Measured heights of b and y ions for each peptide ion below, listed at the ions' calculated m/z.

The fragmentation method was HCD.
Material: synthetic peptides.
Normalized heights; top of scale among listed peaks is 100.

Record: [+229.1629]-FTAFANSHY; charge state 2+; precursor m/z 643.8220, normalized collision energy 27
[
pic 319.140 intensité 37 [y2]
pic 377.239 intensité 5 [b1]
pic 406.172 intensité 13 [y3]
pic 478.286 intensité 4 [b2]
pic 520.215 intensité 4 [y4]
pic 549.323 intensité 13 [b3]
pic 553.285 intensité 42 [b8^2]
pic 591.252 intensité 4 [y5]
pic 696.392 intensité 23 [b4]
pic 738.321 intensité 3 [y6]
pic 767.429 intensité 28 [b5]
pic 809.358 intensité 2 [y7]
pic 881.472 intensité 45 [b6]
pic 910.405 intensité 3 [y8]
pic 968.504 intensité 100 [b7]
]

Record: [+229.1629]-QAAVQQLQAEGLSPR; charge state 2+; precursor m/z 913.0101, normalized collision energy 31
[
pic 175.119 intensité 9 [y1]
pic 272.172 intensité 25 [y2]
pic 358.229 intensité 100 [b1]
pic 359.204 intensité 18 [y3]
pic 429.266 intensité 65 [b2]
pic 500.303 intensité 77 [b3]
pic 529.309 intensité 65 [y5]
pic 599.371 intensité 58 [b4]
pic 658.352 intensité 9 [y6]
pic 727.430 intensité 25 [b5]
pic 729.389 intensité 16 [y7]
pic 855.489 intensité 22 [b6]
pic 857.448 intensité 16 [y8]
pic 968.573 intensité 15 [b7]
pic 970.532 intensité 13 [y9]
pic 1096.631 intensité 9 [b8]
pic 1098.590 intensité 12 [y10]
pic 1167.668 intensité 5 [b9]
pic 1226.649 intensité 16 [y11]
pic 1296.711 intensité 6 [b10]
pic 1325.717 intensité 8 [y12]
pic 1353.732 intensité 1 [b11]
pic 1396.754 intensité 6 [y13]
pic 1466.816 intensité 1 [b12]
pic 1467.791 intensité 6 [y14]
]

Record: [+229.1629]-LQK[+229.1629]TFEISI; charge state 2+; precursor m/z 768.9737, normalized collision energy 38
[
pic 219.134 intensité 5 [y2]
pic 343.254 intensité 10 [b1]
pic 465.313 intensité 10 [b4^2]
pic 471.313 intensité 6 [b2]
pic 538.847 intensité 16 [b5^2]
pic 603.368 intensité 100 [b6^2]
pic 659.910 intensité 25 [b7^2]
pic 703.426 intensité 16 [b8^2]
pic 828.571 intensité 1 [b3]
pic 929.618 intensité 1 [b4]
pic 1066.635 intensité 2 [y7]
pic 1194.693 intensité 3 [y8]
pic 1205.729 intensité 3 [b6]
]

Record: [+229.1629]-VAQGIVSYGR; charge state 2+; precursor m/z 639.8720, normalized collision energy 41
[
pic 175.119 intensité 70 [y1]
pic 232.140 intensité 15 [y2]
pic 329.239 intensité 55 [b1]
pic 395.204 intensité 17 [y3]
pic 400.276 intensité 38 [b2]
pic 482.236 intensité 17 [y4]
pic 528.334 intensité 29 [b3]
pic 581.304 intensité 9 [y5]
pic 585.356 intensité 100 [b4]
pic 694.388 intensité 6 [y6]
pic 698.440 intensité 60 [b5]
pic 751.410 intensité 24 [y7]
pic 797.508 intensité 19 [b6]
pic 879.468 intensité 13 [y8]
pic 884.540 intensité 18 [b7]
pic 950.505 intensité 60 [y9]
]

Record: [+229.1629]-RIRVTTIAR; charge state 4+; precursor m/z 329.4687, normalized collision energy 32
[
pic 175.119 intensité 57 [y1]
pic 180.124 intensité 2 [y3^2]
pic 193.639 intensité 6 [b1^2]
pic 219.157 intensité 6 [b3^3]
pic 246.156 intensité 100 [y2]
pic 285.862 intensité 3 [b5^3]
pic 319.545 intensité 4 [b6^3]
pic 328.232 intensité 5 [b3^2]
pic 359.240 intensité 41 [y3]
pic 380.919 intensité 3 [b8^3]
pic 386.271 intensité 4 [b1]
pic 408.756 intensité 3 [y7^2]
pic 460.288 intensité 20 [y4]
pic 465.298 intensité 12 [y8^2]
pic 478.814 intensité 9 [b6^2]
pic 499.355 intensité 4 [b2]
pic 535.356 intensité 5 [b7^2]
pic 561.336 intensité 10 [y5]
pic 660.404 intensité 5 [y6]
]

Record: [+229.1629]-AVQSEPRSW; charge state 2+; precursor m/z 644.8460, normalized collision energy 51
[
pic 205.097 intensité 16 [y1]
pic 292.129 intensité 11 [y2]
pic 301.207 intensité 100 [b1]
pic 400.276 intensité 73 [b2]
pic 448.230 intensité 5 [y3]
pic 528.334 intensité 58 [b3]
pic 545.283 intensité 40 [y4]
pic 615.366 intensité 24 [b4]
pic 744.409 intensité 7 [b5]
pic 761.358 intensité 2 [y6]
]

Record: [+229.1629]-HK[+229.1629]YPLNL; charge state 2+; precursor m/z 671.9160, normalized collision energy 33
[
pic 246.145 intensité 8 [y2]
pic 359.229 intensité 1 [y3]
pic 367.229 intensité 26 [b1]
pic 456.282 intensité 21 [y4]
pic 492.805 intensité 17 [b4^2]
pic 549.347 intensité 88 [b5^2]
pic 606.369 intensité 100 [b6^2]
pic 619.345 intensité 12 [y5]
pic 724.487 intensité 16 [b2]
pic 887.550 intensité 22 [b3]
pic 976.603 intensité 20 [y6]
]

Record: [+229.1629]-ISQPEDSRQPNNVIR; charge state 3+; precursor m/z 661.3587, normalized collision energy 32
[
pic 175.119 intensité 13 [y1]
pic 288.203 intensité 1 [y2]
pic 343.254 intensité 5 [b1]
pic 356.709 intensité 1 [y6^2]
pic 430.286 intensité 3 [b2]
pic 542.305 intensité 100 [y9^2]
pic 558.345 intensité 13 [b3]
pic 571.804 intensité 6 [b8^2]
pic 599.818 intensité 8 [y10^2]
pic 635.833 intensité 3 [b9^2]
pic 712.410 intensité 10 [y6]
pic 712.866 intensité 4 [y12^2]
pic 741.381 intensité 3 [b11^2]
pic 784.440 intensité 5 [b5]
pic 798.402 intensité 10 [b12^2]
pic 820.411 intensité 10 [y14^2]
pic 840.469 intensité 5 [y7]
pic 847.937 intensité 11 [b13^2]
pic 899.467 intensité 37 [b6]
pic 904.479 intensité 10 [b14^2]
]

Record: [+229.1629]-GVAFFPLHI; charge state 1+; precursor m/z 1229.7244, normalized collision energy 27
[
pic 269.161 intensité 9 [y2]
pic 386.260 intensité 5 [b2]
pic 457.297 intensité 9 [b3]
pic 479.298 intensité 18 [y4]
pic 604.366 intensité 36 [b4]
pic 626.366 intensité 13 [y5]
pic 751.434 intensité 100 [b5]
pic 773.434 intensité 5 [y6]
pic 844.472 intensité 7 [y7]
pic 848.487 intensité 6 [b6]
pic 943.540 intensité 2 [y8]
pic 961.571 intensité 31 [b7]
pic 1098.630 intensité 34 [b8]
]

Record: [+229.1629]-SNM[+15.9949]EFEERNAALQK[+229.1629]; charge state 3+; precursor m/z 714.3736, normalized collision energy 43
[
pic 317.202 intensité 46 [b1]
pic 376.276 intensité 100 [y1]
pic 431.245 intensité 45 [b2]
pic 504.334 intensité 69 [y2]
pic 515.322 intensité 36 [y7^2]
pic 578.281 intensité 7 [b3]
pic 579.843 intensité 71 [y8^2]
pic 617.418 intensité 54 [y3]
pic 688.456 intensité 39 [y4]
pic 707.323 intensité 17 [b4]
pic 717.899 intensité 18 [y10^2]
pic 759.493 intensité 23 [y5]
pic 782.420 intensité 8 [y11^2]
pic 854.392 intensité 5 [b5]
pic 873.536 intensité 23 [y6]
pic 983.434 intensité 4 [b6]
pic 1765.838 intensité 3 [b13]
]

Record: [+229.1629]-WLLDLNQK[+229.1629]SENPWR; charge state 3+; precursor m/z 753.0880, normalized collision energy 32
[
pic 175.119 intensité 27 [y1]
pic 416.250 intensité 19 [b1]
pic 458.251 intensité 10 [y3]
pic 529.334 intensité 13 [b2]
pic 572.294 intensité 21 [y4]
pic 637.346 intensité 6 [y8^2]
pic 642.418 intensité 7 [b3]
pic 694.368 intensité 4 [y9^2]
pic 701.337 intensité 3 [y5]
pic 735.448 intensité 13 [b8^2]
pic 750.910 intensité 100 [y10^2]
pic 757.445 intensité 57 [b4]
pic 778.964 intensité 9 [b9^2]
pic 788.369 intensité 9 [y6]
pic 808.423 intensité 10 [y11^2]
pic 843.485 intensité 30 [b10^2]
pic 864.965 intensité 16 [y12^2]
pic 870.529 intensité 4 [b5]
pic 900.506 intensité 45 [b11^2]
pic 921.507 intensité 27 [y13^2]
pic 949.033 intensité 6 [b12^2]
pic 984.572 intensité 3 [b6]
pic 1042.073 intensité 22 [b13^2]
pic 1112.630 intensité 1 [b7]
pic 1145.626 intensité 3 [y7]
]

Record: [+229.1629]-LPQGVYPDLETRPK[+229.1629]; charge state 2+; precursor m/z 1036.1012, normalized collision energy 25
[
pic 343.254 intensité 100 [b1]
pic 376.276 intensité 4 [y1]
pic 473.328 intensité 8 [y2]
pic 568.366 intensité 6 [b3]
pic 724.456 intensité 17 [b5]
pic 730.477 intensité 27 [y4]
pic 799.941 intensité 5 [b12^2]
pic 859.520 intensité 5 [y5]
pic 864.978 intensité 83 [y13^2]
pic 887.519 intensité 17 [b6]
pic 972.604 intensité 52 [y6]
pic 1099.599 intensité 33 [b8]
pic 1184.684 intensité 21 [y8]
pic 1341.725 intensité 15 [b10]
pic 1347.747 intensité 13 [y9]
pic 1503.837 intensité 7 [y11]
pic 1728.948 intensité 31 [y13]
]